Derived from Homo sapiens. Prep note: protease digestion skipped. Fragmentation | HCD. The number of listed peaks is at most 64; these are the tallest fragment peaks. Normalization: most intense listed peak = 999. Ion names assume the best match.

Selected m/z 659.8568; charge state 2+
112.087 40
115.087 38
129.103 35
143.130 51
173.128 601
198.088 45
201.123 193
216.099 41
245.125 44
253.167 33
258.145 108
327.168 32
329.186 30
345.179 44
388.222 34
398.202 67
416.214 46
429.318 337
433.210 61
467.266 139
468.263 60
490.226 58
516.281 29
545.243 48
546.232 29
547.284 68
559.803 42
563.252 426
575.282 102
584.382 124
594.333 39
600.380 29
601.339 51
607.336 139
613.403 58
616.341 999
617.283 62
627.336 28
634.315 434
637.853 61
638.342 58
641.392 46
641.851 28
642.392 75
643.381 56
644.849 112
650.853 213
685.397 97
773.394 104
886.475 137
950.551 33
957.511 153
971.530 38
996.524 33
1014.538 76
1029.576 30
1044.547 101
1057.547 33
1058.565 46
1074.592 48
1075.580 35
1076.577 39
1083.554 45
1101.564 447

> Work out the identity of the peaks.
634.315	y6
559.803	y11^2+
616.341	y12^2+ +L
201.123	b2 +SL
258.145	b3 +G
345.179	b4 +S
416.214	b5 +A
685.397	b7 +LR
607.336	b12^2+
245.125	y2-17
617.283	y6-17
773.394	y7-17
886.475	y8-17
957.511	y9-17
1044.547	y10-17
1101.564	y11-17
327.168	b4-18
398.202	b5-18
173.128	a2
388.222	a5
650.853	precursor-18^2+
198.088	int(GSA-18)
216.099	int(GSA)
112.087	imm R-17

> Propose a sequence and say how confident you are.
- SLGSALRPSTSRS	firm, 99%

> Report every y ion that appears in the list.
y6, y11 and y12.

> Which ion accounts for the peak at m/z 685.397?
Ion b7 is the peak at m/z 685.397: the first 7 residues (SLGSALR), charge 1+.

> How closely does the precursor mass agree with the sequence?
Against the calculated m/z of 659.8573, the error is -0.8 ppm.